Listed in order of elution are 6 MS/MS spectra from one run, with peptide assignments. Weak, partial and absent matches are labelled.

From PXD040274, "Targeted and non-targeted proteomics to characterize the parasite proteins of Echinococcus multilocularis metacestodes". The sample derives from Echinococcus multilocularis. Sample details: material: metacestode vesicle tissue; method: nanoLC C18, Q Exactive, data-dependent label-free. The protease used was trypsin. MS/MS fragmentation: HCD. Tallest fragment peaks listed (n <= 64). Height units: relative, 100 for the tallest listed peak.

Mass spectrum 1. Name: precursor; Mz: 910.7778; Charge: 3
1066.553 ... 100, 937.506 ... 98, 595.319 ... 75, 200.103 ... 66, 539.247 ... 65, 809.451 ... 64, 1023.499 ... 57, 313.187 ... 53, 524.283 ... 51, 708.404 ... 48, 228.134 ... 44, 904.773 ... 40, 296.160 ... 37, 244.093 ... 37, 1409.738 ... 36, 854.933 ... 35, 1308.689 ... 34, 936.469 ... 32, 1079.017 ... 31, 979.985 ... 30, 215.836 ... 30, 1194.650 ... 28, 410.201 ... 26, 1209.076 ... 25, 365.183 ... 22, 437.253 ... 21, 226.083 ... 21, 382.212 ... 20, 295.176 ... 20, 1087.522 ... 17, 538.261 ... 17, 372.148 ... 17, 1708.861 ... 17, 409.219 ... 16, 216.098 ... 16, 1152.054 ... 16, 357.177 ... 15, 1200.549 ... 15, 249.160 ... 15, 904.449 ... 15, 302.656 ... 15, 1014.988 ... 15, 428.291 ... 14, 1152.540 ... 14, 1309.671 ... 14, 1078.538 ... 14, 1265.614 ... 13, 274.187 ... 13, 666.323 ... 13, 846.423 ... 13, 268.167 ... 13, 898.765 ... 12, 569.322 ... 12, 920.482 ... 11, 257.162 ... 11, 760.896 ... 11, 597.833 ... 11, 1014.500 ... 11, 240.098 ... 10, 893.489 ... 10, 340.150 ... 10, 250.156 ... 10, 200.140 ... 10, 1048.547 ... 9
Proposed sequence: QALNEQSSYGNQTNKEQTLASYVR with an M+1 precursor
Posterior probability: 0.99
Runners-up: -
Identified fragments: 274.187 [y(2)], 437.253 [y(3)], 524.283 [y(4)], 595.319 [y(5)], 708.404 [y(6)], 809.451 [y(7)], 937.506 [y(8)], 1066.553 [y(9)], 1194.650 [y(10)], 597.833 [y(10)²⁺], 1308.689 [y(11)], 1409.738 [y(12)], 1708.861 [y(15)], 854.933 [y(15)²⁺], 936.469 [y(16)²⁺], 979.985 [y(17)²⁺], 1023.499 [y(18)²⁺], 1087.522 [y(19)²⁺], 1152.054 [y(20)²⁺], 1209.076 [y(21)²⁺], 1265.614 [y(22)²⁺], 200.103 [b(2)], 313.187 [b(3)], 257.162 [y(2)-NH3], 920.482 [y(8)-NH3], 1048.547 [y(9)-H2O], 760.896 [y(13)-NH3²⁺], 846.423 [y(15)-NH3²⁺], 1014.500 [y(18)-H2O²⁺], 1014.988 [y(18)-NH3²⁺], 1079.017 [y(19)-NH3²⁺], 1200.549 [y(21)-NH3²⁺], 295.176 [b(3)-H2O], 296.160 [b(3)-NH3], 409.219 [b(4)-H2O], 410.201 [b(4)-NH3], 538.261 [b(5)-H2O], 539.247 [b(5)-NH3], 666.323 [b(6)-H2O], 904.773 [precursor-NH3³⁺], 200.140 [LN-CO internal], 216.098 [QS internal], 226.083 [NE-H2O internal], 228.134 [LN internal], 244.093 [NE internal], 357.177 [LNE internal]

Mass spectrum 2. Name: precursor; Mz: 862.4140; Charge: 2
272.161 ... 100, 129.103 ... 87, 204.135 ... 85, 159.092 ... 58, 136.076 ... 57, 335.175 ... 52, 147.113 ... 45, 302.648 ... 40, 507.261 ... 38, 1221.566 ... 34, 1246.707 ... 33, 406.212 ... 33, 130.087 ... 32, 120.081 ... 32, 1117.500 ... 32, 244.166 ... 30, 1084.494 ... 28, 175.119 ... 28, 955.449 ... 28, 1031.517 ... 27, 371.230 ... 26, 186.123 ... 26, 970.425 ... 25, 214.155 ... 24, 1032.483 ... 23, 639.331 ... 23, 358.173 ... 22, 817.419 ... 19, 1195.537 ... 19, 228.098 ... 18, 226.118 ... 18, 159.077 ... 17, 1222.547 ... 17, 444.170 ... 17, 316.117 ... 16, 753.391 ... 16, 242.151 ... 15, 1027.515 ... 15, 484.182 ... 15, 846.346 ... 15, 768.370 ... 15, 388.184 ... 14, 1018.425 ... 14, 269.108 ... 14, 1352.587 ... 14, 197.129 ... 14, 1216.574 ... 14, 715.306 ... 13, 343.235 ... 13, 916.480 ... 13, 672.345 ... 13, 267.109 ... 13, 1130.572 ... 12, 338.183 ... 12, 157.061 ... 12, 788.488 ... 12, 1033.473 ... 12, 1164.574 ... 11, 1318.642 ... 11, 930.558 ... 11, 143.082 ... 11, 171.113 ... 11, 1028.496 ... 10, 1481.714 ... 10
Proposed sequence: TGIVMHESDFVTAMGK with an M+1 precursor
Posterior probability: 0.99
Runners-up: -
Identified fragments: 147.113 [y(1)], 204.135 [y(2)], 335.175 [y(3)], 406.212 [y(4)], 507.261 [y(5)], 753.391 [y(7)], 955.449 [y(9)], 1084.494 [y(10)], 1221.566 [y(11)], 1352.587 [y(12)], 159.077 [b(2)], 272.161 [b(3)], 371.230 [b(4)], 639.331 [b(6)], 768.370 [b(7)], 970.425 [b(9)], 1117.500 [b(10)], 1216.574 [b(11)], 129.103 [y(1)-H2O], 130.087 [y(1)-NH3], 186.123 [y(2)-H2O], 244.166 [a(3)], 343.235 [a(4)], 171.113 [GI internal], 267.109 [HE internal], 269.108 [MH internal], 120.081 [imm. F]

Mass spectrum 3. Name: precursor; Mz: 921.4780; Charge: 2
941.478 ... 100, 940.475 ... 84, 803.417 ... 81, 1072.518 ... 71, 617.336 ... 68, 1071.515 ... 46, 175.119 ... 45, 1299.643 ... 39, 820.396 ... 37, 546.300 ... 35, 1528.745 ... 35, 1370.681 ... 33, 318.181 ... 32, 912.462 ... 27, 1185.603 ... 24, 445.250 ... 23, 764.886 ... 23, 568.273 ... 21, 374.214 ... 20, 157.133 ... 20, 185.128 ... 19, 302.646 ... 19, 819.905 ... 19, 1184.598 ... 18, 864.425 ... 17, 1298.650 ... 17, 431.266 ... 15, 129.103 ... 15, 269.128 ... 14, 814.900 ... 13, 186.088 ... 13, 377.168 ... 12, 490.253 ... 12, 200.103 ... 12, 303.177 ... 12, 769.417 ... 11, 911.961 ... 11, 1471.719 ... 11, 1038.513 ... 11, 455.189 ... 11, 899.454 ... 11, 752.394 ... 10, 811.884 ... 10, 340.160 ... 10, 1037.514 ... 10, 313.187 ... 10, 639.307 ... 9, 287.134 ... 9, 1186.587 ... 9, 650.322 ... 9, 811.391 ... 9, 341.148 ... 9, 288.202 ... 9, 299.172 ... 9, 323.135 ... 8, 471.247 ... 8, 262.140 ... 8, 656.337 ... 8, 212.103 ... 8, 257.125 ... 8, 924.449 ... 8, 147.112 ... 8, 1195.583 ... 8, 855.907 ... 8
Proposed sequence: LAQGTANLMHWATAAQR with an M+2 precursor
Posterior probability: 0.65
Runners-up: LAQGTAN(+0.98)LMHWATAAQR with an M+1 precursor, 0.25
A deamidated peptide is hard to tell from a heavier isotope of the unmodified one.
Identified fragments (first sequence): 175.119 [y(1)], 303.177 [y(2)], 374.214 [y(3)], 445.250 [y(4)], 546.300 [y(5)], 617.336 [y(6)], 803.417 [y(7)], 940.475 [y(8)], 1071.515 [y(9)], 1184.598 [y(10)], 1298.650 [y(11)], 185.128 [b(2)], 313.187 [b(3)], 656.337 [b(7)], 769.417 [b(8)], 1037.514 [b(10)], 639.307 [b(7)-NH3], 752.394 [b(8)-NH3], 157.133 [a(2)], 911.961 [precursor-NH3²⁺], 186.088 [QG internal], 200.103 [AQ internal], 257.125 [AQG internal], 287.134 [QGT internal], 299.172 [ANL internal], 455.189 [MHW internal], 568.273 [LMHW internal], 912.462 [precursor-NH3²⁺ iso1], 941.478 [y(8) iso1], 1038.513 [b(10) iso1], 1072.518 [y(9) iso1], 1185.603 [y(10) iso1], 1299.643 [y(11) iso1]

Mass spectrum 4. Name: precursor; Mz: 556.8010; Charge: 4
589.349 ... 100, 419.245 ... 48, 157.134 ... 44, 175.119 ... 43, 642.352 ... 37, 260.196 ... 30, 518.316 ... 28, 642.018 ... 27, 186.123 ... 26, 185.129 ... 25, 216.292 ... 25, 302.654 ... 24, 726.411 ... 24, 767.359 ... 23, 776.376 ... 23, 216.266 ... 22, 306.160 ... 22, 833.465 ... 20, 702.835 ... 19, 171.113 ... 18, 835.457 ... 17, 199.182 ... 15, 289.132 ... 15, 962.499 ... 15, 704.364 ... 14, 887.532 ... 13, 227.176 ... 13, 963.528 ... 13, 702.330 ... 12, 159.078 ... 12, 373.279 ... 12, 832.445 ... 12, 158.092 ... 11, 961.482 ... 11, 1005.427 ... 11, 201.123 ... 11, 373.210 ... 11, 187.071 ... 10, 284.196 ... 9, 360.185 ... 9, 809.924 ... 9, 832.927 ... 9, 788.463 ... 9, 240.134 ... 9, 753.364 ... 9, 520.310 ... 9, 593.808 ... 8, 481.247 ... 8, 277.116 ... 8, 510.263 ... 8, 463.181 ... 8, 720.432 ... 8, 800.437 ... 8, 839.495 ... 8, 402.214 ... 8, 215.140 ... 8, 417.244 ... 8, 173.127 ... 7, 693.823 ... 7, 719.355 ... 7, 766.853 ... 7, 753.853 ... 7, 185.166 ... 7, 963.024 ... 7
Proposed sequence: IADPAHREQLEKDAFEILK with an M+1 precursor
Posterior probability: 0.70
Runners-up: -
Identified fragments: 260.196 [y(2)], 373.279 [y(3)], 720.432 [y(6)], 835.457 [y(7)], 642.018 [y(16)³⁺], 185.129 [b(2)], 157.134 [a(2)], 642.352 [y(16)³⁺ iso1]

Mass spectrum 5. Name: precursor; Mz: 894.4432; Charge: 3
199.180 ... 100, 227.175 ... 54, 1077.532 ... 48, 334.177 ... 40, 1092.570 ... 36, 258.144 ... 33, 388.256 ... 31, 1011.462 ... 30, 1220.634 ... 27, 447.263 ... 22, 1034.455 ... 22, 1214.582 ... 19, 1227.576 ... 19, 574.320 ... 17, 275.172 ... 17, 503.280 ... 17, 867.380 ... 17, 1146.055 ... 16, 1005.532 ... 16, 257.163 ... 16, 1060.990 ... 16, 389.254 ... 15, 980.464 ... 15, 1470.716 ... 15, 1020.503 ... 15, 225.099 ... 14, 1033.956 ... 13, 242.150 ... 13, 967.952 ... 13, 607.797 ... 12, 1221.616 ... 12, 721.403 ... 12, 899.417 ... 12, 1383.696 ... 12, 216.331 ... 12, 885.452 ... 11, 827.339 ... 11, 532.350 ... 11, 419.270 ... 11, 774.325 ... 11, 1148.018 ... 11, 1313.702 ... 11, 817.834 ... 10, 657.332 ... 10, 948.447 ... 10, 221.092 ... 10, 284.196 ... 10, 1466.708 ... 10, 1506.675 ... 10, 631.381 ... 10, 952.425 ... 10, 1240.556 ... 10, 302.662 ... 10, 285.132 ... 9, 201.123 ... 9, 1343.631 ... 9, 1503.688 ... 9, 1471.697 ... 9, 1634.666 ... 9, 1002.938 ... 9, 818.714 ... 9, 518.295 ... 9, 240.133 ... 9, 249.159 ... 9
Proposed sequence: LLYGLVSHYQYEHGGGNAFADLQK with an M+1 precursor
Posterior probability: 0.99
Runners-up: -
Identified fragments: 275.172 [y(2)], 388.256 [y(3)], 503.280 [y(4)], 574.320 [y(5)], 1020.503 [y(10)], 1077.532 [y(11)], 1214.582 [y(12)], 607.797 [y(12)²⁺], 1343.631 [y(13)], 1506.675 [y(14)], 899.417 [y(16)²⁺], 967.952 [y(17)²⁺], 1011.462 [y(18)²⁺], 1060.990 [y(19)²⁺], 1146.055 [y(21)²⁺], 1227.576 [y(22)²⁺], 818.714 [y(22)³⁺], 227.175 [b(2)], 447.263 [b(4)], 1466.708 [b(12)], 980.464 [b(18)²⁺], 258.144 [y(2)-NH3], 1002.938 [y(18)-NH3²⁺], 199.180 [a(2)], 221.092 [YG internal], 225.099 [SH internal], 242.150 [LQ internal], 334.177 [LYG internal]

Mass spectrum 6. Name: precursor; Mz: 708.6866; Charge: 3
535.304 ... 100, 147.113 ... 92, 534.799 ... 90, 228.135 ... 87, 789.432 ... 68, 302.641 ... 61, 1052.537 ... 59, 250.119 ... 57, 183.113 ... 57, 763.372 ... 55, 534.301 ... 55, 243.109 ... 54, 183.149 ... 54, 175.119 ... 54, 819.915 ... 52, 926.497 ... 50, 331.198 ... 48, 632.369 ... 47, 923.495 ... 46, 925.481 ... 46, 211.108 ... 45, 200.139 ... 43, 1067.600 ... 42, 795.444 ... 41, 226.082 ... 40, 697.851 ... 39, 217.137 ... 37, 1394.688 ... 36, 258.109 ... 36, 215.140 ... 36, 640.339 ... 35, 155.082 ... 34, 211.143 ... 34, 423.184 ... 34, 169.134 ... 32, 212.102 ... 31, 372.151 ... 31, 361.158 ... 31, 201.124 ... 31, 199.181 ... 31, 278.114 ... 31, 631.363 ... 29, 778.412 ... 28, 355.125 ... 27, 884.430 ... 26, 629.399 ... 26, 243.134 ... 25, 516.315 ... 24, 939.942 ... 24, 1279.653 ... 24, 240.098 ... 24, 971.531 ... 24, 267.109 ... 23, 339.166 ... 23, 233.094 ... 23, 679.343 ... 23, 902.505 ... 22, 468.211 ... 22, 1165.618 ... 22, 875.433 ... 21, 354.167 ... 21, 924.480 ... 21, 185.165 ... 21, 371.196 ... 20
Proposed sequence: INQELMDNLEQYRESIK with an M+1 precursor
Posterior probability: 0.99
Runners-up: -
Identified fragments: 147.113 [y(1)], 632.369 [y(5)], 795.444 [y(6)], 923.495 [y(7)], 1052.537 [y(8)], 1165.618 [y(9)], 1279.653 [y(10)], 640.339 [y(10)²⁺], 1394.688 [y(11)], 697.851 [y(11)²⁺], 763.372 [y(12)²⁺], 819.915 [y(13)²⁺], 884.430 [y(14)²⁺], 228.135 [b(2)], 778.412 [y(6)-NH3], 875.433 [y(14)-H2O²⁺], 939.942 [y(15)-NH3²⁺], 211.108 [b(2)-NH3], 339.166 [b(3)-NH3], 468.211 [b(4)-NH3], 200.139 [a(2)], 371.196 [QEL internal], 372.151 [NQE internal]